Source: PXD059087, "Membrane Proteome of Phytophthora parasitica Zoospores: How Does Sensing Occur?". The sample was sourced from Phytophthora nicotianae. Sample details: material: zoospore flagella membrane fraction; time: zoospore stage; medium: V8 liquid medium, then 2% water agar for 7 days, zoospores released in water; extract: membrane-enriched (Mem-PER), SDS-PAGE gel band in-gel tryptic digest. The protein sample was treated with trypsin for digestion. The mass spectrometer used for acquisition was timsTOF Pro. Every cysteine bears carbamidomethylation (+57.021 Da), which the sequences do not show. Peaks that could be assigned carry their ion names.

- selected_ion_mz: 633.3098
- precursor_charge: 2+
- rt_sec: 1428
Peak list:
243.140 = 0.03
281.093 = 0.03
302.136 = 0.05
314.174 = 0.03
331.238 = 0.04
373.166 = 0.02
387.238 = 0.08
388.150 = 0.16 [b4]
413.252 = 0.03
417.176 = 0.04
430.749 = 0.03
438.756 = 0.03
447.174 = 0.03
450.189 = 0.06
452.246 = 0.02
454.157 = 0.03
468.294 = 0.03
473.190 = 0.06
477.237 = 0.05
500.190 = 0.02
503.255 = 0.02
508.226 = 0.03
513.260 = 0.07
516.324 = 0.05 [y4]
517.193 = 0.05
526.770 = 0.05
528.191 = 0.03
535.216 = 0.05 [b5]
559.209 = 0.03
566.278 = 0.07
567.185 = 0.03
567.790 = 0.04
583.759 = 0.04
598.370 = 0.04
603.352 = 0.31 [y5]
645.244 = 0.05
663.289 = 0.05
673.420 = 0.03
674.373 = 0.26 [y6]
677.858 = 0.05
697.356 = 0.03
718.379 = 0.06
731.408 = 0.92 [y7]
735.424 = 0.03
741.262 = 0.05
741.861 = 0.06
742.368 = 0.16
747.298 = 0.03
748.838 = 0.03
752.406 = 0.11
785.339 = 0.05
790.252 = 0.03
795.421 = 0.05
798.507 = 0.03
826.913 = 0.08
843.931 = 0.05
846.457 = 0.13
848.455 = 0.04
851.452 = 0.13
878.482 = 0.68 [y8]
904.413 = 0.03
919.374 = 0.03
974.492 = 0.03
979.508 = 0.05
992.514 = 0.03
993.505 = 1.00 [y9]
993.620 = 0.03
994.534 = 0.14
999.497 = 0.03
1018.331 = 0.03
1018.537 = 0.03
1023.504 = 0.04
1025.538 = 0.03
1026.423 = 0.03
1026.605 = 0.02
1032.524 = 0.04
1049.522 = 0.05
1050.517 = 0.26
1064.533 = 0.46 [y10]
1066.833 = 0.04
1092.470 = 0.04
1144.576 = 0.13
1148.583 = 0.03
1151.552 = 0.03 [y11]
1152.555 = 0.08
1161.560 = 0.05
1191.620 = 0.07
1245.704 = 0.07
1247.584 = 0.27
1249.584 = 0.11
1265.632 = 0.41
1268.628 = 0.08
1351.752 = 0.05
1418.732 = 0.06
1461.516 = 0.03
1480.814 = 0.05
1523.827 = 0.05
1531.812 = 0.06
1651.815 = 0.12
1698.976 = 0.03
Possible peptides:
- NSADFGASQ(deam)VLR: high, 95%
Monoisotopic mass: 1264.6048 Da; Mass error: +0.2 ppm; Share of listed intensity explained: 43%; Cleavages seen: 8 of 11; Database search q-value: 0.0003; Precursor neutral mass: 1264.605 Da